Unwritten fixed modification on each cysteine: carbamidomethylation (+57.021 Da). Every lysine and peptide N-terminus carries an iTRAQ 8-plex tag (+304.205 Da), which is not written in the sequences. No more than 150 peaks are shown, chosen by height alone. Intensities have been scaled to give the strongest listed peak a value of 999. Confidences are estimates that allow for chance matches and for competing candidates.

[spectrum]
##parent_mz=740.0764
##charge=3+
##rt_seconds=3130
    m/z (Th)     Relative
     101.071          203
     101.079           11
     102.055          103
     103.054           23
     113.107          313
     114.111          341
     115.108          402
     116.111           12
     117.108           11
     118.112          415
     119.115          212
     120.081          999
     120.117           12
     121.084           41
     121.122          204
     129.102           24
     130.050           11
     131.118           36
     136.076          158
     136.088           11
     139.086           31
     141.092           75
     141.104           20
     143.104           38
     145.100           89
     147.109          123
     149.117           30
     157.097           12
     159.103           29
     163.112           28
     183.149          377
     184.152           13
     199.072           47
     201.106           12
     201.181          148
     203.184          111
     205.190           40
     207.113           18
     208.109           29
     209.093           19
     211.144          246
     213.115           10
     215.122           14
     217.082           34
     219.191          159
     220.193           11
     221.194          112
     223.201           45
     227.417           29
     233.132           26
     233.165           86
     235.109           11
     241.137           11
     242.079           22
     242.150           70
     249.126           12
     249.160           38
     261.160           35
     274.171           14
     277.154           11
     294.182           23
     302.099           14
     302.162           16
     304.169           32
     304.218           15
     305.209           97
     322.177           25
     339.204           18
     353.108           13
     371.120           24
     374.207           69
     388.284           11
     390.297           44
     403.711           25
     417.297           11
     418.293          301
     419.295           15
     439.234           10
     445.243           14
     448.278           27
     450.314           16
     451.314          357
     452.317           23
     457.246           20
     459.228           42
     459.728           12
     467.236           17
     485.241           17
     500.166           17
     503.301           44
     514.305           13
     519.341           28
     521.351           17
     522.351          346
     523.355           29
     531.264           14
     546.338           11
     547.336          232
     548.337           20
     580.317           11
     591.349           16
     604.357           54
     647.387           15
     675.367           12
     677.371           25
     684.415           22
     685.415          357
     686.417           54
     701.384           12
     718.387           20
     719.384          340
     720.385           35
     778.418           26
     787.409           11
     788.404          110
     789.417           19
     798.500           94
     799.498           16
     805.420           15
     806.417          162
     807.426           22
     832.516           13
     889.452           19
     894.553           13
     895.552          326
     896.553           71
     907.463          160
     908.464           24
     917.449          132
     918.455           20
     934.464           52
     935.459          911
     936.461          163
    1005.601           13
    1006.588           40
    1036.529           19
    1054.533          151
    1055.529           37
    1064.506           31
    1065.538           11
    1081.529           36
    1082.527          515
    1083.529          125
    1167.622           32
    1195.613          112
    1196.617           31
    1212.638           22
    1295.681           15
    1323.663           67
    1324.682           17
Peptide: LEGDSEFLQPLYAK - almost certain
PTMs: only the fixed ones; Molecular formula: C88[13C]14H160N22[15N]2O30; Calculated monoisotopic mass: 2217.2143 Da; Precursor error: -3.1 ppm; Backbone bonds with an ion: 13 of 13; Precursor neutral mass: 2217.207 Da; Residues whose order the peaks leave open: none
Fragment matches:
b6	935.459
b7	1082.527
tag reporter	118.112
tag reporter	115.108
int(PL-CO)	183.149
y3	685.415
y1	451.314
y2	522.351
tag reporter	114.111
b4	719.384
y5	895.552
tag reporter	113.107
b1	418.293
int(PL)	211.144
b2	547.336
tag reporter	119.115
tag reporter	121.122
imm Q	101.071
b6+i	936.461
b5	806.417
a6	907.463
imm Y	136.076
a7	1054.533
b6-H2O	917.449
b7+i	1083.529
b8	1195.613
b5-H2O	788.404
imm E	102.055
tag ion	305.209
y4	798.500
int(FL-CO)	233.165
y5+i	896.553
int(LQ)	242.150
int(PLY)	374.207
b9	1323.663
b3	604.357
y3+i	686.417
int(SE-H2O)	199.072
a1	390.297
y6-NH3	1006.588
int(LY-CO)	249.160
a7+i	1055.529
b4+i	720.385
int(FL)	261.160
int(SE)	217.082
b8+i	1196.617
b7-H2O	1064.506
y2+i	523.355
a2	519.341
y5²⁺	448.278
a5	778.418
a6+i	908.464
y1+i	452.317
b5+i	807.426
b2+i	548.337
b6-H2O+i	918.455
int(LQP)	339.204
int(YA-CO)	207.113
y4+i	799.498
b1+i	419.295
int(EGD)	302.099
int(PLYA)	445.243
int(PL-CO)+i	184.152
tag reporter	120.117
tag reporter	116.111
tag reporter	117.108
int(LY)	277.154
int(YA)	235.109

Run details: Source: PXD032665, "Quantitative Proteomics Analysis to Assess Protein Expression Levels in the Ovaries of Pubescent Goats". The sample was sourced from Capra hircus. Conditions of this sample: strain: Anhui white goat; material: ovary; itraq mix: prepubertal and pubertal ovaries. Proteins were digested with trypsin. Instrument = Q Exactive HF.